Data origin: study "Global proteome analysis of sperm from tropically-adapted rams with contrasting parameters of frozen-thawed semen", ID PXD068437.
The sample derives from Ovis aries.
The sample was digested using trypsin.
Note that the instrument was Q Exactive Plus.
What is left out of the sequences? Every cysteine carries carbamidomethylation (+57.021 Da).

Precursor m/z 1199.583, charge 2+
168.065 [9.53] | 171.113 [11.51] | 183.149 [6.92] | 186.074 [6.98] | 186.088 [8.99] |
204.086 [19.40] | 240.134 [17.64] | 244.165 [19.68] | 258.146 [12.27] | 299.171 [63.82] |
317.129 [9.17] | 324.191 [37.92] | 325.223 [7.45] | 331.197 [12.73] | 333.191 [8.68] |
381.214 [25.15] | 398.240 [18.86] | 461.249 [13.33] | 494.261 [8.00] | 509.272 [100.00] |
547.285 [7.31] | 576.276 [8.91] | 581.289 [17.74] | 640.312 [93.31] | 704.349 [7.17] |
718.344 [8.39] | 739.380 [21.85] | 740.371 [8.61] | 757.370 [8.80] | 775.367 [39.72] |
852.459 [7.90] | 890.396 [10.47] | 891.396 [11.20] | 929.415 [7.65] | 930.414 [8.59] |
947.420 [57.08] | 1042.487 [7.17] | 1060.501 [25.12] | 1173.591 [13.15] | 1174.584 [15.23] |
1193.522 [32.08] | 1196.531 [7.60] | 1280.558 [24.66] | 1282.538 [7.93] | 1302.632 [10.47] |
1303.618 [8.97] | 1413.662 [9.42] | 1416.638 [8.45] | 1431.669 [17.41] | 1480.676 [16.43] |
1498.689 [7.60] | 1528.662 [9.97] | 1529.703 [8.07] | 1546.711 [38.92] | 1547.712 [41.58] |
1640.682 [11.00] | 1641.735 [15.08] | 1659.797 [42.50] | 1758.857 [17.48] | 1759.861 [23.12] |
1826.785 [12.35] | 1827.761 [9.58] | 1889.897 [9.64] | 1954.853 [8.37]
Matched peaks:
| m/z | ion |
|---|---|
| 244.165 | y2 +PK |
| 331.197 | y3 +S |
| 494.261 | y4 +Y |
| 581.289 | y5 +S |
| 718.344 | y6 +H |
| 775.367 | y7 +G |
| 890.396 | y8 +D |
| 947.420 | y9 +G |
| 1060.501 | y10 +L |
| 1173.591 | y11 +L |
| 1302.632 | y12 +E |
| 1431.669 | y13 +E |
| 1546.711 | y14 +D |
| 1659.797 | y15 +I |
| 1758.857 | y16 +V |
| 1889.897 | y17 +M |
| 324.191 | b3 +[-17.0265]-QVL |
| 381.214 | b4 +G |
| 509.272 | b5 +Q |
| 640.312 | b6 +M |
| 739.380 | b7 +V |
| 852.459 | b8 +I |
| 757.370 | y7-H2O |
| 929.415 | y9-H2O |
| 1042.487 | y10-H2O |
| 1413.662 | y13-H2O |
| 171.113 | internal LG |
| 186.088 | internal GQ |
| 299.171 | internal LGQ |
| 317.129 | internal GQM |
| 398.240 | internal VLGQ |
| 891.396 | y8 13C |
| 930.414 | y9-H2O 13C |
| 1174.584 | y11 13C |
| 1547.712 | y14 13C |
| 1759.861 | y16 13C |
Sequence: [-17.0265]-QVLGQMVIDEELLGDGHSYSPK, confident, 99%
PTMs: cyclisation to pyroglutamate on the N-terminus | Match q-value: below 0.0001 | Observed mass: 2397.151 Da | Order not fixed by the main ion series: Q1-L3, P21-K22